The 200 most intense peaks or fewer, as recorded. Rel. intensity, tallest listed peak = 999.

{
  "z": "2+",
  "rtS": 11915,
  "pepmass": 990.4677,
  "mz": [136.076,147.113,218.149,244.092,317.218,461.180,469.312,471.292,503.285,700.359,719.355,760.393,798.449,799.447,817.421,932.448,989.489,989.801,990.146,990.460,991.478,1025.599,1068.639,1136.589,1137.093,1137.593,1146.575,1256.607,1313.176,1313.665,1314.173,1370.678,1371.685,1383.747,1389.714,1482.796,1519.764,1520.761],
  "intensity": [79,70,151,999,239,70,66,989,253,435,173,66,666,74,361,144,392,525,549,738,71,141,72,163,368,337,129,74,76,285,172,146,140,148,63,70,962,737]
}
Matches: {"GMNASPEGVAAYLSEN[Deamidated]AGKL": "low, 55%"}
Measured neutral mass: 1978.921 Da
Labelled peaks: 136.08 immonium Y, 244.09 internal N[Deamidated]AG, 317.22 y3, 461.18 b5, 503.29 y5, 719.36 y7, 760.39 y15 2+, 1519.76 y15, 1520.76 y15 isotope

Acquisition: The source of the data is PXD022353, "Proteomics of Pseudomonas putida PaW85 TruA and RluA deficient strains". Origin (species): Pseudomonas putida KT2440. Recorded for this sample: strain: PaW85 (KT2440 isogenic); material: whole cells; genotype: wild type; medium: M9 glucose + casamino acids; time: mid-log phase. Cleavage enzyme: trypsin. The mass spectrometer was LTQ Orbitrap XL.